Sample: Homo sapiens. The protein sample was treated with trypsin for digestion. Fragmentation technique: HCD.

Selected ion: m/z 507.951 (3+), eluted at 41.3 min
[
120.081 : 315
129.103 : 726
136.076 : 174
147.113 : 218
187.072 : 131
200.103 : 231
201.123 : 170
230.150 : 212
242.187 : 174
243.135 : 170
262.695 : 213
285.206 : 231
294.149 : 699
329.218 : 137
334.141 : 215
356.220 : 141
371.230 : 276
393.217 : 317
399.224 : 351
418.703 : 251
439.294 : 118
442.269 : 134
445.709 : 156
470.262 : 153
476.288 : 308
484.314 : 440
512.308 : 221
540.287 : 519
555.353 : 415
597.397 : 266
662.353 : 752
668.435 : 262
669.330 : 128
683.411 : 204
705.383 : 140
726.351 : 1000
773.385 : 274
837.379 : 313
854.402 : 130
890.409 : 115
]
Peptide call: IKELIAQGEFVM(+15.99)K (confidence 0.99)
Mods: oxidation on M12
Chemical formula: C69H116N16O20S
Backbone bonds with an ion: 11 of 12
Source protein: Electron transfer flavoprotein regulatory factor 1 (ETFRF1, Q6IPR1)
Residues: 52-64
Residues whose order the peaks leave open: I1-K2
Ions assigned:
immonium F	120.08
y(1)-H2O	129.10
y(1)	147.11
int(GE)	187.07
int(AQ)	200.10
y(2)-CH4SO	230.15
b(2)	242.19
int(EL)	243.14
y(2)	294.15
y(3)-CH4SO	329.22
int(GEF)	334.14
int(ELI)	356.22
b(3)	371.23
y(3)	393.22
y(7)-H2O 2+	418.70
y(4)-CH4SO	476.29
b(4)	484.31
y(4)	540.29
b(5)	597.40
y(6)-CH4SO	662.35
b(6)	668.44
y(5)	669.33
y(6)	726.35
y(7)-NH3	837.38
y(7)	854.40